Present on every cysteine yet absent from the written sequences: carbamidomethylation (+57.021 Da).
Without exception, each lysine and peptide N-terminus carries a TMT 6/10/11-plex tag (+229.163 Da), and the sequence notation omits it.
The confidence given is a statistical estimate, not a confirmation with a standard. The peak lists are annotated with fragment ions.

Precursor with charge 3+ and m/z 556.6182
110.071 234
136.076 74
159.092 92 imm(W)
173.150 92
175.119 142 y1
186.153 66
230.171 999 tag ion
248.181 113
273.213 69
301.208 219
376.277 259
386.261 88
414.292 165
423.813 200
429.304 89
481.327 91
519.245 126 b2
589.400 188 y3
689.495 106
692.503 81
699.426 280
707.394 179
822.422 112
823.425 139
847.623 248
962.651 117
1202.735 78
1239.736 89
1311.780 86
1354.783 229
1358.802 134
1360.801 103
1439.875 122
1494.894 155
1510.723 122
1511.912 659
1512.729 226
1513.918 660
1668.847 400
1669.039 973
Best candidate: CEWQMDKGR
Confidence in the match: 0.90
Mods: only the fixed ones
Chemical formula: C65[13C]8H116N18[15N]2O20S2
Monoisotopic mass: 1666.8325 Da
Cleavages seen: 3 of 8
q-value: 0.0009
Organism: Homo sapiens
Observed mass: 1666.833 Da
Stretches of unproven order: C1-E2, W3-D6, K7-G8

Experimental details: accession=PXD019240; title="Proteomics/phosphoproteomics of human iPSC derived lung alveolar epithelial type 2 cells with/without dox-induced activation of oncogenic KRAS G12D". Species sampled: Homo sapiens. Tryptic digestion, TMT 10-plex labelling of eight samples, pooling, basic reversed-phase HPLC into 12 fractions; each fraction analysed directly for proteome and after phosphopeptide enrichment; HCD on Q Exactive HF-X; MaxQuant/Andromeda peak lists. Sample conditions: strain: iPSC line with NKX2-1 GFP and SFTPC tdTomato reporters; material: iPSC-derived alveolar epithelial type 2 cells; genotype: doxycycline-inducible KRAS G12D in AAVS1; extract: whole proteome; tmt mix: doxycycline vs vehicle. The digesting enzyme was trypsin. Analysis was carried out on Q Exactive HF-X. Fragment peaks have been charge-reduced to 1+ wherever their charge could be determined.